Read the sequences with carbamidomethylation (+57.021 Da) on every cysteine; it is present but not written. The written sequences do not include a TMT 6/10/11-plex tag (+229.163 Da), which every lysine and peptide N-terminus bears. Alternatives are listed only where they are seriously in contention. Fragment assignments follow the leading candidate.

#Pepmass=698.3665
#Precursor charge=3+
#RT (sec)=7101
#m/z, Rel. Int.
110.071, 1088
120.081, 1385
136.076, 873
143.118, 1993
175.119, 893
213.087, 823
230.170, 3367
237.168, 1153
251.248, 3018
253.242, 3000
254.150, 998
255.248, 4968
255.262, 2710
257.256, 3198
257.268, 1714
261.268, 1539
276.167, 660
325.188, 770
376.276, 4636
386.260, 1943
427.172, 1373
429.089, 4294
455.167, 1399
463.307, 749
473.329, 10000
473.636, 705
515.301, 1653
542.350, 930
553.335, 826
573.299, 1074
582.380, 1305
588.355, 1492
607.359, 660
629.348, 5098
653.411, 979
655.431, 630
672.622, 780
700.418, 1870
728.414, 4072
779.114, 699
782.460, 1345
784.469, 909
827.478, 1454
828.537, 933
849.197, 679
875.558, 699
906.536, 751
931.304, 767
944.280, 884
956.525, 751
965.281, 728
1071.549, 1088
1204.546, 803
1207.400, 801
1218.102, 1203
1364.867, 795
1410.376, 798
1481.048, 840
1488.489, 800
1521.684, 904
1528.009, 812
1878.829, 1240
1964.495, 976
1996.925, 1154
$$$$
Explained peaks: 376.276 = y1 | 473.329 = y2 | 237.168 = y2++ | 588.355 = y3 | 515.301 = b3 | 629.348 = b4 | 728.414 = b5 | 827.478 = b6 | 956.525 = b7 | 1071.549 = b8 | 700.418 = a5 | 230.170 = tag ion
Peptide call: GLDNVVEDTM[Oxidation]SVDPK (confidence 99%)
PTMs: oxidation on M10
Monoisotopic mass: 2092.0764 Da
Error: +0.6 ppm
Matched intensity: 35%
Protein's organism: Cyprinodon variegatus

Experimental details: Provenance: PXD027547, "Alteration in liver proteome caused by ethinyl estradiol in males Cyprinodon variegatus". organism=Cyprinodon variegatus. The sample: run type: fraction series; material: liver; sex: male; TMT mix: 5 ethinyl estradiol 100 ng/L pools and 5 solvent control (DMSO) pools; time: 7 days exposure. enzyme=trypsin. The instrument used was LTQ Orbitrap Elite.